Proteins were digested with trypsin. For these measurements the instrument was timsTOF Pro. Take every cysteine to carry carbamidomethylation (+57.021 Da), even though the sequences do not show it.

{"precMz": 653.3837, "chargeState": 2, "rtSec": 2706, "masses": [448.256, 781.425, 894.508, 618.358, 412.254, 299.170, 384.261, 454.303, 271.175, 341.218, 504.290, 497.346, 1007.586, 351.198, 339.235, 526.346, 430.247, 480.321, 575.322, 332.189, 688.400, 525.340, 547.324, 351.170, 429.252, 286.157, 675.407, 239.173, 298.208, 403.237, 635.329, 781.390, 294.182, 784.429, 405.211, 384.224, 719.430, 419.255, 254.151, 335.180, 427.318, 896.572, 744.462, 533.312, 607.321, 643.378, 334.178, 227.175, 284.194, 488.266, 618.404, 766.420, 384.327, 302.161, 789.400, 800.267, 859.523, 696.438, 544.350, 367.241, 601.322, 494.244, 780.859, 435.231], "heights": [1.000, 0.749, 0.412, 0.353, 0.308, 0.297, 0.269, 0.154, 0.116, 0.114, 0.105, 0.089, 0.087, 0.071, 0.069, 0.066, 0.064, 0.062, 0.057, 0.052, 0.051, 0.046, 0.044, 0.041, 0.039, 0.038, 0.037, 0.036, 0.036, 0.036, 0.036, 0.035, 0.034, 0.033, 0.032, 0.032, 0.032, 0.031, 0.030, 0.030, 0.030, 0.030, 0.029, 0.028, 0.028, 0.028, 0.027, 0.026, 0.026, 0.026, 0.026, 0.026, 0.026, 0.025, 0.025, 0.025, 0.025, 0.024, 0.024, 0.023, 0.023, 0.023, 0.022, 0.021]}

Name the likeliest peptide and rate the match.
AGGLLIYGIPGFK [0.99]

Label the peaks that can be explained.
y2 294.18, y3 351.20, y4 448.26, y6 618.36, y7 781.43, y8 894.51, y9 1007.59, b4 299.17, b5 412.25, b6 525.34, b7 688.40, y3-NH3 334.18, y4-H2O 430.25, a4 271.18, a5 384.26, a6 497.35, internal LL 227.18, internal GLL 284.19, internal GGLL 341.22